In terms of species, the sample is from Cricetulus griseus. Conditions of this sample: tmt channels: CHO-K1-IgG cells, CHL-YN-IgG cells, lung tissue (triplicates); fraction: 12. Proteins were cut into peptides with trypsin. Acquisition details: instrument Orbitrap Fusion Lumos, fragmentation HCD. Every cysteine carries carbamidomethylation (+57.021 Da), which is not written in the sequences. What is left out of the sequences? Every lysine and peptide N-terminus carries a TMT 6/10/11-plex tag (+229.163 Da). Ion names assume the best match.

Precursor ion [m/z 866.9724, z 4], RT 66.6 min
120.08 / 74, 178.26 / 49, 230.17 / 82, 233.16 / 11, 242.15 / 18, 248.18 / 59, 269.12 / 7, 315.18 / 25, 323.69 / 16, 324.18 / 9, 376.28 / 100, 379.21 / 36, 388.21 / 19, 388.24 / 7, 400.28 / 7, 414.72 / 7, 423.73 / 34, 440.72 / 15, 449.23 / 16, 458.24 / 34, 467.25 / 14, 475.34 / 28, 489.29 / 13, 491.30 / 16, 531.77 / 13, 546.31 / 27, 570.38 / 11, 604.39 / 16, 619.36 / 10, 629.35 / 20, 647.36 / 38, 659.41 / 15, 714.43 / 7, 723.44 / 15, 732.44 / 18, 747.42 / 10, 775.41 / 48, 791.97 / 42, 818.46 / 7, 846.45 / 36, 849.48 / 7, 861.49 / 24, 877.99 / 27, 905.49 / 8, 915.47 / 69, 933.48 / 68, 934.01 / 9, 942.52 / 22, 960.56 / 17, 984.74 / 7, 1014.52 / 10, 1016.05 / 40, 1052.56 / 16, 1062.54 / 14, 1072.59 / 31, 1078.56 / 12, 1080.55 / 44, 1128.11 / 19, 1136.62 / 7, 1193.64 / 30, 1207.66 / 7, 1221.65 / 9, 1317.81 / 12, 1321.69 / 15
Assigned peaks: 120.08 (imm(F)), 230.17 (tag ion), 242.15 (internal LQ), 376.28 (y1), 388.24 (b2), 489.29 (b3), 491.30 (y2), 546.31 (b4), 604.39 (y3), 619.36 (a5), 629.35 (b5-H2O), 647.36 (b5), 659.41 (y7²⁺), 714.43 (y4-H2O), 723.44 (y8²⁺), 732.44 (y4), 747.42 (a6), 775.41 (b6), 791.97 (y9²⁺), 818.46 (a7), 846.45 (b7), 849.48 (y10²⁺), 861.49 (y5), 877.99 (y11²⁺), 905.49 (a8), 915.47 (b8-H2O), 933.48 (b8), 942.52 (y12²⁺), 960.56 (y6), 1016.05 (y13²⁺), 1052.56 (a9), 1062.54 (b9-H2O), 1072.59 (y14²⁺), 1080.55 (b9), 1128.11 (y15-NH3²⁺), 1136.62 (y15²⁺), 1193.64 (b10), 1317.81 (y7), 1321.69 (b11)
Sequence: GTTGTQASFLQLFEGDHQKVEQLDK 99%
Theoretical neutral mass: 3463.8556 Da | Explained intensity: 70% | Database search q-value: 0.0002 | Stretches of unproven order: G1-T2